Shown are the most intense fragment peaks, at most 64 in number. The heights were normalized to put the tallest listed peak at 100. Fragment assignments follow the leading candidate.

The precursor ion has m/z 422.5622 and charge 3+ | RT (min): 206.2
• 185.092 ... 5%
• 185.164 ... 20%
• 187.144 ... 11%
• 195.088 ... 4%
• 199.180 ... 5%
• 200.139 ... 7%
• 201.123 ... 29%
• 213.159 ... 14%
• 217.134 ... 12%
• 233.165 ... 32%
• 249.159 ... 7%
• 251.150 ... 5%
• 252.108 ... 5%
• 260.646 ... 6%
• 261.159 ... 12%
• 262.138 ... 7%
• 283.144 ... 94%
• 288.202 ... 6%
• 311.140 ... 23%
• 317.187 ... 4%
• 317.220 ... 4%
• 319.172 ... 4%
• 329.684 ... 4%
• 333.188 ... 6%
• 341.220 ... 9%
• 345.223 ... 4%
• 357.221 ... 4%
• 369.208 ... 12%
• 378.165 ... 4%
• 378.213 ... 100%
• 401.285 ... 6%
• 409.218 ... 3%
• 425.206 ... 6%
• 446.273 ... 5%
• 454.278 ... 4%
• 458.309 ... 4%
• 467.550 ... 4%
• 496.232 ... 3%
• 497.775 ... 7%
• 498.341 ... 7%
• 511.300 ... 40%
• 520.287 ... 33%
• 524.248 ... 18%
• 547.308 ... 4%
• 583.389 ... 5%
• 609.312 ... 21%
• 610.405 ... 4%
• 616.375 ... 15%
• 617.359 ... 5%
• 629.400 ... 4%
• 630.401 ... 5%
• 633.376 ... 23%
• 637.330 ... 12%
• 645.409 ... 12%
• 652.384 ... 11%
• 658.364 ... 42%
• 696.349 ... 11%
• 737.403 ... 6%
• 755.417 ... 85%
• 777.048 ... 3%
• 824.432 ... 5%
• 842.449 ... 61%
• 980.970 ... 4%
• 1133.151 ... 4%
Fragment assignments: 317.22 y3, 454.28 y4, 511.30 y5, 658.36 y6, 329.68 y6²⁺, 755.42 y7, 378.21 y7²⁺, 842.45 y8, 311.14 b2, 824.43 y8-H2O, 283.14 a2, 185.09 internal SP, 195.09 internal GH, 201.12 internal IS, 233.17 internal FI-CO, 252.11 internal GHG, 261.16 internal FI, 496.23 internal PFGHG, 609.31 internal PFGHGL
Proposed peptides:
- YFISPFGHGLK, probability 0.99
Molecular formula: C63H88N14O14 | Calculated mass: 1264.6604 Da | Bond coverage: 7 of 10 | Protein match: Septin-2 (SEPTIN2, Q15019) | Order not shown by the fragments: Y1-F2, G9-K11

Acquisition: Sampled organism(s): Homo sapiens. Recorded for this sample: material: cell lysate tryptic digest; method: 1D RP UHPLC-MS/MS, 600 min gradient. Precursors were fragmented using HCD.